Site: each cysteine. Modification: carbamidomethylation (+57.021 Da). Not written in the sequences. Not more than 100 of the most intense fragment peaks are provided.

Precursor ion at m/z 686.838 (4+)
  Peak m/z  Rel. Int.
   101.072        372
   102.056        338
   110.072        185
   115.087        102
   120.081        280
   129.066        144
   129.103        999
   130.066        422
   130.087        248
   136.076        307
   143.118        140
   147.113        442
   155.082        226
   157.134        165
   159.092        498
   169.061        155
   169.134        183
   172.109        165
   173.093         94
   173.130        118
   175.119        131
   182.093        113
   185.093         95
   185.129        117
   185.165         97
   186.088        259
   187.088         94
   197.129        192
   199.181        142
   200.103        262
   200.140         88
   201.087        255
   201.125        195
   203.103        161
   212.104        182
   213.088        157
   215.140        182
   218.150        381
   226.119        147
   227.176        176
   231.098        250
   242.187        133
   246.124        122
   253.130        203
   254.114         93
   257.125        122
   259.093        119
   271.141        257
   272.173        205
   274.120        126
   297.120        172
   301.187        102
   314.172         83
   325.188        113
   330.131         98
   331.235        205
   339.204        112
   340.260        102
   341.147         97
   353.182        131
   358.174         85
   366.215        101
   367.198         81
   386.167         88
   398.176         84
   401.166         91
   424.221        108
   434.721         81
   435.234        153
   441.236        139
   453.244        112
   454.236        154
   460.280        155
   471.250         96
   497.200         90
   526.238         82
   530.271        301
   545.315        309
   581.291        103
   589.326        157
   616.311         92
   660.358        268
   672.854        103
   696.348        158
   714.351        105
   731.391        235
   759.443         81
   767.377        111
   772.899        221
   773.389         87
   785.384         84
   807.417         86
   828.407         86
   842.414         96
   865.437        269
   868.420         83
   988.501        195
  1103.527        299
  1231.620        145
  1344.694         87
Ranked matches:
- QAALSWGATEGQAELKDEQAAEEIAK (99%)
Explained intensity: 64%
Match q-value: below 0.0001
Species: Neurospora crassa
Neutral mass: 2743.323 Da
Residues the ladder does not order: Q1-A2, L4-S5, W6-G7, T9-E10, G11-Q12, A13-E14, E18-Q19
Fragment ions:
m/z 101.072: a1
m/z 102.056: imm(E)
m/z 129.066: int(GA)
m/z 129.103: y1-18
m/z 130.087: y1-17
m/z 147.113: y1
m/z 155.082: int(AT-18)
m/z 157.134: int(AL-28)
m/z 159.092: imm(W)
m/z 172.109: a2
m/z 173.093: int(AT)
m/z 182.093: b2-18
m/z 185.129: int(AL)
m/z 186.088: int(GQ)
m/z 200.103: b2
m/z 200.140: y2-18
m/z 201.087: int(AE)
m/z 201.125: y2-17
m/z 203.103: int(TE-28)
m/z 213.088: int(TE-18)
m/z 218.150: y2
m/z 231.098: int(TE)
m/z 242.187: int(LK)
m/z 246.124: int(SW-28)
m/z 253.130: b3-18
m/z 254.114: b3-17
m/z 257.125: int(GQA)
m/z 259.093: int(EE)
m/z 271.141: b3
m/z 274.120: int(SW)
m/z 314.172: int(AEL)
m/z 330.131: int(AEE)
m/z 331.235: y3
m/z 366.215: b4-18
m/z 367.198: b4-17
m/z 386.167: int(EGQA)
m/z 401.166: int(AAEE)
m/z 453.244: b5-18
m/z 454.236: b5-17
m/z 460.280: y4
m/z 471.250: b5
m/z 589.326: y5
m/z 616.311: y11^2
m/z 660.358: y6
m/z 672.854: y12^2
m/z 696.348: b7-18
m/z 714.351: b7
m/z 731.391: y7
m/z 767.377: b8-18
m/z 772.899: y14^2
m/z 785.384: b8
m/z 828.407: y15-17^2
m/z 842.414: y8-17
m/z 865.437: y16^2
m/z 868.420: b9-18
m/z 988.501: y9
m/z 1103.527: y10
m/z 1231.620: y11
m/z 1344.694: y12

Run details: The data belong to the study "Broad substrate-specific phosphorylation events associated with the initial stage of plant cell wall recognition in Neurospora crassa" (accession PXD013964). This one is from Neurospora crassa. Proteolysis was carried out with trypsin. What were the spectra measured on? Q Exactive.